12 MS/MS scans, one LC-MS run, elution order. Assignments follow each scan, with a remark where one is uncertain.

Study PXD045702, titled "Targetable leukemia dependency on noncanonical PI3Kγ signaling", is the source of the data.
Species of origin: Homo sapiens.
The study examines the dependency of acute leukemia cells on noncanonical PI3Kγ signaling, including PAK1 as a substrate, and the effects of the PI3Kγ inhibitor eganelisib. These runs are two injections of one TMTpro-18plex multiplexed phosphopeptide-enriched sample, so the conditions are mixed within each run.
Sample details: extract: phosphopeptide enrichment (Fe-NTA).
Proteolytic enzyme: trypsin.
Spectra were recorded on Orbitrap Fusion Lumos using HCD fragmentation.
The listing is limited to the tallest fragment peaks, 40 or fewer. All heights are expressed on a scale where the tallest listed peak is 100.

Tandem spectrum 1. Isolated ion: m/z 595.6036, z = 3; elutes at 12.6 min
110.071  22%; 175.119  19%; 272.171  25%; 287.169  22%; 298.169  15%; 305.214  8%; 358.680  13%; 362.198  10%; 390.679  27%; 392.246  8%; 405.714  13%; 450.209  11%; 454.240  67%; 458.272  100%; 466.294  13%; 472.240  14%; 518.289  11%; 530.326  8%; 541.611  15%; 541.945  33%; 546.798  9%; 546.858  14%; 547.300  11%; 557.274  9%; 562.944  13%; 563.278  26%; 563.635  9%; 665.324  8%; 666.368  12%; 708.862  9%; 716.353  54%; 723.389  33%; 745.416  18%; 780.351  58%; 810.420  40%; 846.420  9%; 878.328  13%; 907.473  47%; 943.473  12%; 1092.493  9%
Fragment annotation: y1 (175.119), y4 (458.272), y5++ (298.169), y6 (666.368), y7 (723.389), y7++ (362.198), y8 (810.420), y8++ (405.714), y9 (907.473), y9++ (454.240), b1 (392.246), b5 (878.328), b3-H3PO4 (518.289), b4-H3PO4 (665.324), b5-H3PO4 (780.351), b9-H3PO4 (1092.493), precursor-H3PO4+++ (562.944), int(PSGAH) (450.209), imm(H) (110.071), whole tag (305.214), precursor-H3PO4+++ iso1 (563.278)
Top hit: [+304.2071]-SGS[+79.9663]M[+15.9949]DPSGAHPSVR
Est. probability: 0.90
Other possibilities: [+304.2071]-S[+79.9663]GSM[+15.9949]DPSGAHPSVR - 0.05

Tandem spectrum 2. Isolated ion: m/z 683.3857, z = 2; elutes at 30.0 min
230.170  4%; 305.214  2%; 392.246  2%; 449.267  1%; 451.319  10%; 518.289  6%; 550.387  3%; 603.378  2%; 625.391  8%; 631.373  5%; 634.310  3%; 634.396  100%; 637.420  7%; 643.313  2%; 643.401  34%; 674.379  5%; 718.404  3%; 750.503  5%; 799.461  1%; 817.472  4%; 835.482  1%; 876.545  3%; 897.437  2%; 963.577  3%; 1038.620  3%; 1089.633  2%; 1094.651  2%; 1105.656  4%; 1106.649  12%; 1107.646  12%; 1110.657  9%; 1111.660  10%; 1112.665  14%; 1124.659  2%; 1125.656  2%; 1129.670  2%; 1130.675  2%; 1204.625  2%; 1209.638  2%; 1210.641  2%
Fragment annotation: y1 (451.319), y2 (550.387), y3 (637.420), y4 (750.503), b1 (392.246), b2 (449.267), y6-H3PO4 (876.545), b3-H3PO4 (518.289), b4-H3PO4 (631.373), b5-H3PO4 (718.404), b6-H3PO4 (817.472), b6-H2O (897.437), precursor-H3PO4++ (634.396), precursor-H2O++ (674.379), whole tag (305.214)
Top hit: [+304.2071]-SGS[+79.9663]ISVK[+304.2071]
Est. probability: 0.99
Other possibilities: none close

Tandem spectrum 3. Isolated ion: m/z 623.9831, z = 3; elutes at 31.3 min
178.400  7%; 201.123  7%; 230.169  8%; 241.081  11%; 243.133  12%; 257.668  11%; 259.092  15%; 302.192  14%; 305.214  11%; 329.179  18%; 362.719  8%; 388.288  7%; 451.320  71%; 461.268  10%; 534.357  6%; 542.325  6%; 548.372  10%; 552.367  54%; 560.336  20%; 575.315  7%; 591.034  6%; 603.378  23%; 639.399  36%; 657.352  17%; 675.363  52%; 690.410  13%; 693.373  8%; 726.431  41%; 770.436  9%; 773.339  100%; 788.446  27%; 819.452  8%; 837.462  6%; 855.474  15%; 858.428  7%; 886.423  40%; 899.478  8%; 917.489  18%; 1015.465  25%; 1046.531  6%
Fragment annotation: y1 (451.320), y2 (552.367), y3 (639.399), y4 (726.431), y5 (855.474), b4 (773.339), b5 (886.423), b6 (1015.465), y2-H2O (534.357), y5-H2O (837.462), b2-H3PO4 (461.268), b3-H3PO4 (560.336), b4-H3PO4 (675.363), b5-H3PO4 (788.446), b6-H3PO4 (917.489), b7-H3PO4 (1046.531), a5 (858.428), int(EE-H2O) (241.081), int(LE) (243.133), int(EE) (259.092), whole tag (305.214)
Top hit: [+304.2071]-SS[+79.9663]VDLEESSTK[+304.2071]
Est. probability: 0.65
Other possibilities: [+304.2071]-S[+79.9663]SVDLEESSTK[+304.2071] - 0.35

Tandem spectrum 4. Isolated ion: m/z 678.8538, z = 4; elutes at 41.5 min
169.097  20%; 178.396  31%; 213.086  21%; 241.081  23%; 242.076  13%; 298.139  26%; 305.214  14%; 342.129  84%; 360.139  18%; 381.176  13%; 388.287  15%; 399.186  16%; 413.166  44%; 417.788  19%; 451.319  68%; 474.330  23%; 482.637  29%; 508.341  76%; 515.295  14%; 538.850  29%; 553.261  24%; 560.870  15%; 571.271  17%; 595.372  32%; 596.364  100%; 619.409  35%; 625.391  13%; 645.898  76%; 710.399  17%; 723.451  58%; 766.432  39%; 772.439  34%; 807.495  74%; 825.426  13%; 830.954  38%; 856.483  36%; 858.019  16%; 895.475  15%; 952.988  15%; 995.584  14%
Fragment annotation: y1 (451.319), y3 (619.409), y8++ (772.439), y8+++ (515.295), y10++ (856.483), b3 (360.139), y5-H3PO4++ (560.870), y6-H3PO4++ (625.391), y8-H3PO4++ (723.451), y10-H3PO4++ (807.495), y11-H3PO4++ (858.019), b2-H2O (241.081), b3-H2O (342.129), b4-H2O (413.166), int(AP) (169.097), int(PAE) (298.139), int(ETAP) (399.186), int(PAETAT) (571.271), whole tag (305.214)
Top hit: [+42.0106]-SETAPAETATPAPVEK[+304.2071]S[+79.9663]PAK[+304.2071]
Est. probability: 0.90
Other possibilities: none close

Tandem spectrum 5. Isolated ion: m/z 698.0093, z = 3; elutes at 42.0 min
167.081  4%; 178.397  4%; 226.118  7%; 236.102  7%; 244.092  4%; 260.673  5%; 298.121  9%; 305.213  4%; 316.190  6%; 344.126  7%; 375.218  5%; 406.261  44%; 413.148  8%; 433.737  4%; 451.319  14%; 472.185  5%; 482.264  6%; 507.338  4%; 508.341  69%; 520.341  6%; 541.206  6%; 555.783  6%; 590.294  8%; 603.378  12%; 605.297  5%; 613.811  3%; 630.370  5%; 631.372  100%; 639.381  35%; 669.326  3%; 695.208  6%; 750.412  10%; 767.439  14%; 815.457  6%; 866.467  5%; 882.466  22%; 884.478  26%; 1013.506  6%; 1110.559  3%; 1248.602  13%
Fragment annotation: y1 (451.319), y2 (508.341), y3 (639.381), y4 (767.439), y5 (882.466), y6 (1013.506), y7 (1110.559), y7++ (555.783), b1 (406.261), b3 (631.372), b5 (815.457), y4-NH3 (750.412), y8-H3PO4++ (590.294), b6-H3PO4 (884.478), a3 (603.378), int(PQ) (226.118), int(DQ) (244.092), int(PMD) (344.126), int(PMDQ) (472.185), int(PSS[+79.9663]PMD) (695.208), whole tag (305.213)
Top hit: [+304.2071]-TPQPSS[+79.9663]PMDQMGK[+304.2071]
Est. probability: 0.99
Other possibilities: none close

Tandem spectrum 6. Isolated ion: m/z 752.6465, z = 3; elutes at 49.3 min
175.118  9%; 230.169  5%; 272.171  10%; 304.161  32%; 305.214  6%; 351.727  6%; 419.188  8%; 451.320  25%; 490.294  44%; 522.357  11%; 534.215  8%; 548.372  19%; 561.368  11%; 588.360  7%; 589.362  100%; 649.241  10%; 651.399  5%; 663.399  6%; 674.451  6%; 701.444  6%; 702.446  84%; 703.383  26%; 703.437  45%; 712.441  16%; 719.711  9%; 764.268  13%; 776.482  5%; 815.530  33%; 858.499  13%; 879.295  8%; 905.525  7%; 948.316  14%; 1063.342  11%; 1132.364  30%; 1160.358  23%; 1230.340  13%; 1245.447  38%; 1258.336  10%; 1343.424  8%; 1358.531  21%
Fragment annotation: y1 (175.118), y2 (304.161), y3 (419.188), y4 (534.215), y5 (649.241), y6 (764.268), y7 (879.295), b2 (490.294), b3 (589.362), b4 (702.446), b5 (815.530), y8-H3PO4 (948.316), y9-H3PO4 (1063.342), y10-H3PO4 (1230.340), y11-H3PO4 (1343.424), a3 (561.368), a4 (674.451), whole tag (305.214)
Top hit: [+304.2071]-GQVIIIS[+79.9663]DS[+79.9663]DDDDDER
Est. probability: 0.99
Other possibilities: none close

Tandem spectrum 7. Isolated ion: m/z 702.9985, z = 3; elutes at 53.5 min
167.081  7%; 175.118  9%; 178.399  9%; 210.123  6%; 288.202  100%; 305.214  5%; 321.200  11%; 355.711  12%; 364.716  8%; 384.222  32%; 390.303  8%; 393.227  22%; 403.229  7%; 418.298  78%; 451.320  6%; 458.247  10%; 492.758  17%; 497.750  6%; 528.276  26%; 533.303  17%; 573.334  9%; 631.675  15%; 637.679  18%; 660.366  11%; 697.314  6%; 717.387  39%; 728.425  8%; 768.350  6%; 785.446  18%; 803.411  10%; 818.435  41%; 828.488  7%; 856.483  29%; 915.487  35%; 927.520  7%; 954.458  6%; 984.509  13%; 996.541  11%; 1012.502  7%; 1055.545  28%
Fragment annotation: y1 (175.118), y2 (288.202), y3 (403.229), y5 (573.334), y6 (660.366), y7 (717.387), y8 (818.435), y9 (915.487), y9++ (458.247), b1 (418.298), b7 (954.458), y10-H3PO4 (984.509), y10-H3PO4++ (492.758), y11-H3PO4 (1055.545), y11-H3PO4++ (528.276), b5-H3PO4 (728.425), b6-H3PO4 (785.446), b7-H3PO4 (856.483), b8-H3PO4 (927.520), a1 (390.303), precursor-NH3+++ (697.314), whole tag (305.214)
Top hit: [+304.2071]-LPS[+79.9663]GSGAAS[+79.9663]PTGSAVDIR
Est. probability: 0.85
Other possibilities: [+304.2071]-LPSGS[+79.9663]GAAS[+79.9663]PTGSAVDIR - 0.10

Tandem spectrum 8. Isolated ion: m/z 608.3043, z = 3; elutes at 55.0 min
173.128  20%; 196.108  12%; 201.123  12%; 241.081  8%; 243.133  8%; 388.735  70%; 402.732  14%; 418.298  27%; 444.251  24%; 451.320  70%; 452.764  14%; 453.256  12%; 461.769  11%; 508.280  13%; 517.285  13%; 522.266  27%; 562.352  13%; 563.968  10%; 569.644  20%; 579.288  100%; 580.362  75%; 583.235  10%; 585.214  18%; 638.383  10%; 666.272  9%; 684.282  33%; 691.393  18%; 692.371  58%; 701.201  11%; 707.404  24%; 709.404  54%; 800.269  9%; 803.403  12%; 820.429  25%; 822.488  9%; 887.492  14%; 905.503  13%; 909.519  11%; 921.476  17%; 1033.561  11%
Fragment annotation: y4 (522.266), y5 (579.288), y6 (692.371), y7 (820.429), y8 (921.476), b1 (418.298), b3 (638.383), y7-NH3 (803.403), b4-H3PO4 (707.404), b6-H3PO4 (905.503), b7-H3PO4 (1033.561)
Top hit: [+304.2071]-LYGS[+79.9663]PTQIGPSYR
Est. probability: 0.99
Other possibilities: none close

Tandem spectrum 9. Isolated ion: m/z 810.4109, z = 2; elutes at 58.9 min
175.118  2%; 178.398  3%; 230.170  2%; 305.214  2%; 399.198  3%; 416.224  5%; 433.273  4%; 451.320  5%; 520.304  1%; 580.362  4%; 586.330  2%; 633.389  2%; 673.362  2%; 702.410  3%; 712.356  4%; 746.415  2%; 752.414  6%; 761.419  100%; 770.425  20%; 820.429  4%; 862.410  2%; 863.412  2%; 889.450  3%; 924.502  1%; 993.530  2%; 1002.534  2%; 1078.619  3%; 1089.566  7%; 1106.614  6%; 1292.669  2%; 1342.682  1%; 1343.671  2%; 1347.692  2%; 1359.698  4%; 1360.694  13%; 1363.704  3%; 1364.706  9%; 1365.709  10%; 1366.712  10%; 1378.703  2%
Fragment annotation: y1 (175.118), y4 (416.224), y6 (586.330), y7 (673.362), y8 (820.429), b1 (433.273), b2 (520.304), b3 (633.389), y4-NH3 (399.198), y9-H3PO4 (889.450), y10-H3PO4 (1002.534), y11-H3PO4 (1089.566), b4-H3PO4 (702.410), b7-H3PO4 (993.530), b8-H3PO4 (1106.614), precursor-H3PO4++ (761.419), whole tag (305.214)
Top hit: [+304.2071]-QSIS[+79.9663]FSGLPSGR
Est. probability: 0.99
Other possibilities: none close

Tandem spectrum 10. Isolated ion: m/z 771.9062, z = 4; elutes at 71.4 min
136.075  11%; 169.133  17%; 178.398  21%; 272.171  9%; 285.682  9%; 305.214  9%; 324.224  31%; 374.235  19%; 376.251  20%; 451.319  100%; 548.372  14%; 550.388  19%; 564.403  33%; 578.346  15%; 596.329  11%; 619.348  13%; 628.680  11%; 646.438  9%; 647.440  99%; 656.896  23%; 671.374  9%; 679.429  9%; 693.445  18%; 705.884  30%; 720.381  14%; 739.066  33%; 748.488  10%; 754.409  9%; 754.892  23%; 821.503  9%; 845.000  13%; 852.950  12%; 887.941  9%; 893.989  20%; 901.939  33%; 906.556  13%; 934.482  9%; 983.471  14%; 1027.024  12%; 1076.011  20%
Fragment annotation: y1 (451.319), y2 (564.403), y3 (693.445), y4 (821.503), b1 (376.251), b3 (578.346), b11++ (720.381), b14++ (901.939), b15++ (983.471), b17++ (1076.011), b12-H3PO4++ (754.892), b14-H3PO4++ (852.950), b15-H3PO4++ (934.482), b17-H3PO4++ (1027.024), imm(Y) (136.075), whole tag (305.214)
Top hit: [+304.2071]-ATTPPNQGRPDS[+79.9663]PVYANLQELK[+304.2071]
Est. probability: 0.99
Other possibilities: none close

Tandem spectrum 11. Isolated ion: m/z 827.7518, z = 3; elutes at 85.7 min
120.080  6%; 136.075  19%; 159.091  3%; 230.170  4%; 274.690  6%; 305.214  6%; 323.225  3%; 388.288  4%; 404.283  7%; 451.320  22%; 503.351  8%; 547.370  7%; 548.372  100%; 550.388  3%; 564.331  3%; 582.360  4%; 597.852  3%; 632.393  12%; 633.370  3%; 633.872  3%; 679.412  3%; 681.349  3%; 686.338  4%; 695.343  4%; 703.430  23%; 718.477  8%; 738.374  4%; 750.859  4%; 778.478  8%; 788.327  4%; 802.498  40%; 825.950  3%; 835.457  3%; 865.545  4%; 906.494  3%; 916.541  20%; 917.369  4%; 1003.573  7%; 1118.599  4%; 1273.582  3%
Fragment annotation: y1 (451.320), y2 (548.372), y2++ (274.690), y4 (718.477), y5 (865.545), b1 (404.283), b2 (503.351), b3 (632.393), b4 (703.430), b5 (802.498), b6 (916.541), b7 (1003.573), b8 (1118.599), imm(F) (120.080), whole tag (305.214)
Top hit: [+304.2071]-VVEAVNSDSDS[+79.9663]EFGIPK[+304.2071]
Est. probability: 0.55
Other possibilities: [+304.2071]-VVEAVNSDS[+79.9663]DSEFGIPK[+304.2071] - 0.45

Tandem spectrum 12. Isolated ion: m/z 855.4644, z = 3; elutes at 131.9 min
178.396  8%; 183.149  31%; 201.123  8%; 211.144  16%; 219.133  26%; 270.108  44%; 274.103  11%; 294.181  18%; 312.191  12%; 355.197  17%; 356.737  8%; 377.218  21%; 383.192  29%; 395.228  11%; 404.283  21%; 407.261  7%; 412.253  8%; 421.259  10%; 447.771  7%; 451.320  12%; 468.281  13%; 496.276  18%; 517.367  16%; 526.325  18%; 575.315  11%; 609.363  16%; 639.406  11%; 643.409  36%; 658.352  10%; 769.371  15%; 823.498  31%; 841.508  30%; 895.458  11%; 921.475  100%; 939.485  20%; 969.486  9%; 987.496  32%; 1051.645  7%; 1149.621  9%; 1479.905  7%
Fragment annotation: y2 (219.133), y10 (987.496), b1 (404.283), b2 (517.367), b6 (939.485), b8 (1149.621), y2-H2O (201.123), y10-H2O (969.486), b4-H3PO4 (643.409), b6-H3PO4 (841.508), b6-H2O (921.475), b8-H3PO4 (1051.645), b12-H3PO4 (1479.905), int(PL-CO) (183.149), int(PL) (211.144), int(PGD) (270.108), int(SGE) (274.103), int(TPL-H2O) (294.181), int(TPL) (312.191), int(LPGD) (383.192), int(PGDLL) (496.276), int(PLTTL) (526.325), int(PLTTLL) (639.406)
Top hit: [+304.2071]-VIGS[+79.9663]PTPLTTLLPGDLLSGESL
Est. probability: 0.90
Other possibilities: none close